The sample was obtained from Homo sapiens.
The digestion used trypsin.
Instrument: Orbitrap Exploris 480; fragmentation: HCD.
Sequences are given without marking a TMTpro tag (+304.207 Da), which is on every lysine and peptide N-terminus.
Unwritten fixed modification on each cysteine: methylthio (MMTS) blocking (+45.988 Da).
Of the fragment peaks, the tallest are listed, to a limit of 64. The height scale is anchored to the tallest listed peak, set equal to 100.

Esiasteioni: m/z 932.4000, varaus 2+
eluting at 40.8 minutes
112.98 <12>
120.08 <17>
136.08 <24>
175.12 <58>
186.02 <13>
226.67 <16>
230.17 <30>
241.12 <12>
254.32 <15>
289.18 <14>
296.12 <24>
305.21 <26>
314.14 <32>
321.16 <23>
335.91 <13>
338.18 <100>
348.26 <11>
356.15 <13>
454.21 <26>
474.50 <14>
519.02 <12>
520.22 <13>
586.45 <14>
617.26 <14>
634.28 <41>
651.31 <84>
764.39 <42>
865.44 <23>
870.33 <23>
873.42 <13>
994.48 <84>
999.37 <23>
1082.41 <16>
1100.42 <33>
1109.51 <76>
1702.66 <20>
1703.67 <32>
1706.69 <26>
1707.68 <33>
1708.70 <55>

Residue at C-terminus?
Arginine, i.e. R.

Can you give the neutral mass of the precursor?
Take the m/z, subtract 1.00728, multiply what remains by 2, and you get 1862.785 Da.

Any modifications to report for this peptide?
No, none to report.

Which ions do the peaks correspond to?
175.12: y1 +R
338.18: y2 +Y
651.31: y5 +PSE
764.39: y6 +I
865.44: y7 +T
994.48: y8 +E
1109.51: y9 +D
454.21: b1 +C
870.33: b5
999.37: b6 +E
1100.42: b7 +T
321.16: y2-NH3
634.28: y5-NH3
1082.41: b7-H2O
296.12: internal-PSE-H2O
314.14: internal-PSE
136.08: immonium Y
305.21: whole tag

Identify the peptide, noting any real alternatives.
CGEDDETIPSEYR, 99%